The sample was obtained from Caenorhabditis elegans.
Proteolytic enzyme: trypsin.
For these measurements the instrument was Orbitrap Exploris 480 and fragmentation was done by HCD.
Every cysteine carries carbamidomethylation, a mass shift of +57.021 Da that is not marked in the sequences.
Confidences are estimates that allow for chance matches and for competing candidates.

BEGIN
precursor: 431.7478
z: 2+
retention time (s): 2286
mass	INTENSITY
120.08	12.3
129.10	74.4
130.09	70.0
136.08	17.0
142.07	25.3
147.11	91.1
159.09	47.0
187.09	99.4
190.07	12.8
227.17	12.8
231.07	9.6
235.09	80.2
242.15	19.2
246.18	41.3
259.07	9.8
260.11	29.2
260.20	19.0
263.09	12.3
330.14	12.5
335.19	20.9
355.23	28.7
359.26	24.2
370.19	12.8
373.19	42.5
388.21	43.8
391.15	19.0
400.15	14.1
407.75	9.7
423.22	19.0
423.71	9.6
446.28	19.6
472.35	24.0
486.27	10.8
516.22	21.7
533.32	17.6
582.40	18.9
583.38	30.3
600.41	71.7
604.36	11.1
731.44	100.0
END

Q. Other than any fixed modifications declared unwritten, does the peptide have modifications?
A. No reportable modification.

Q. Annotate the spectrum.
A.
147.11  y1
246.18  y2
359.26  y3
472.35  y4
600.41  y5
731.44  y6
263.09  b2
391.15  b3
129.10  y1-H2O
130.09  y1-NH3
583.38  y5-NH3
235.09  a2
227.17  internal-LI
242.15  internal-QL
260.11  internal-MQ
355.23  internal-QLI
373.19  internal-MQL
486.27  internal-MQLI

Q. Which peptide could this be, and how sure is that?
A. MMQLIVK
Probability: 99%

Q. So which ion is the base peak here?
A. The ion y6 gives the peak at m/z 731.44; it corresponds to the last 6 residues (MQLIVK), charge 1+.